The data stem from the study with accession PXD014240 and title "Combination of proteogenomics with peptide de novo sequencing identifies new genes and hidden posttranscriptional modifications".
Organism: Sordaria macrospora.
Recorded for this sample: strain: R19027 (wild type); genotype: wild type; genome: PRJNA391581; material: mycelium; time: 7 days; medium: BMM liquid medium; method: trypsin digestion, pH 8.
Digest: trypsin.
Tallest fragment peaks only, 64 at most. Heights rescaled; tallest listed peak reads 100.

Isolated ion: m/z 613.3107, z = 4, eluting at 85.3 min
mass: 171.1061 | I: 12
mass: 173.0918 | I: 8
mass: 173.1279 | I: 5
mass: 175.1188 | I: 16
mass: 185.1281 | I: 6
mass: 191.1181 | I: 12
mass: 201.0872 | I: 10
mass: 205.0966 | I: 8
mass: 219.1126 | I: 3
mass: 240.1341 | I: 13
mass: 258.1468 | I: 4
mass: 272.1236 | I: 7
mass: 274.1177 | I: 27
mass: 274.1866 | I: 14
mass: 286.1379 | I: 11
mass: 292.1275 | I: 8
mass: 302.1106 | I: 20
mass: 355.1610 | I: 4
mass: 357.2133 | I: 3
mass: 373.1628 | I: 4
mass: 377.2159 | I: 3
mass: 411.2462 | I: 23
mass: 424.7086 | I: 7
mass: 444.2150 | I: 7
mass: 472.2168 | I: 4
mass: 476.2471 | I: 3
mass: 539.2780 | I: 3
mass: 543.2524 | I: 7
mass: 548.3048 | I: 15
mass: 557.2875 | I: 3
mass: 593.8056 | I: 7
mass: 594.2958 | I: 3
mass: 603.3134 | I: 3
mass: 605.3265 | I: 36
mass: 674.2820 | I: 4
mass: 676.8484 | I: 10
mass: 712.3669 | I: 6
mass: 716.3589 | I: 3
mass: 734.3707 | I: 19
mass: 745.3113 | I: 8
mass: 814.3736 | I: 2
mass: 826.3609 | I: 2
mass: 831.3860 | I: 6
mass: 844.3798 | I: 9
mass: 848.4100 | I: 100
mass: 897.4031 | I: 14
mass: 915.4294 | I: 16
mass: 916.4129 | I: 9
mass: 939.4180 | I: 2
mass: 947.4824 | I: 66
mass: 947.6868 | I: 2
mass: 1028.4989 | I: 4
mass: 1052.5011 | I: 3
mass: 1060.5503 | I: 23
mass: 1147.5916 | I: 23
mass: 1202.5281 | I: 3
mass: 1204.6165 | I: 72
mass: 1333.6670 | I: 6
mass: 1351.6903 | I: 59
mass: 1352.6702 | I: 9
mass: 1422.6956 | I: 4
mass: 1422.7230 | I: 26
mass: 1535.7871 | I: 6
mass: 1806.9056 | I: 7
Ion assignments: 175.1188 y1 +R; 274.1866 y2 +V; 411.2462 y3 +H; 548.3048 y4 +H; 605.3265 y5 +G; 734.3707 y6 +E; 848.4100 y7 +N; 424.7086 y7²⁺; 947.4824 y8 +V; 1060.5503 y9 +L; 1147.5916 y10 +S; 1204.6165 y11 +G; 1351.6903 y12 +F; 1422.7230 y13 +A; 1535.7871 y14 +L; 1806.9056 y17 +AEA; 286.1379 b3 +GID; 472.2168 b4 +W; 543.2524 b5 +A; 844.3798 b8 +TAE; 915.4294 b9 +A; 1028.4989 b10 +L; 716.3589 y6-H2O; 831.3860 y7-NH3; 593.8056 y11-H2O²⁺; 594.2958 y11-NH3²⁺; 1333.6670 y12-H2O; 826.3609 b8-H2O; 897.4031 b9-H2O; 258.1468 a3; 173.0918 AT internal; 185.1281 AL internal; 191.1181 AF-CO internal; 201.0872 AE internal; 205.0966 FG internal; 219.1126 AF internal; 272.1236 AEA internal; 274.1177 DW-CO internal; 292.1275 FGS internal; 302.1106 DW internal; 357.2133 GSLV internal
Call: GIDWATAEALAFGSLVNEGHHVR (prob. 99%)
PTMs: none | Chemical formula: C109H164N32O33 | Calculated monoisotopic mass: 2449.2139 Da | Intensity explained: 85% | Cleavages seen: 19 of 22 | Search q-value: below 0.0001 | Protein match: Transketolase-like pyrimidine-binding domain-containing protein (SMACR_04160, A0A8S8ZP83) | Species: Sordaria macrospora | Neutral mass: 2449.214 Da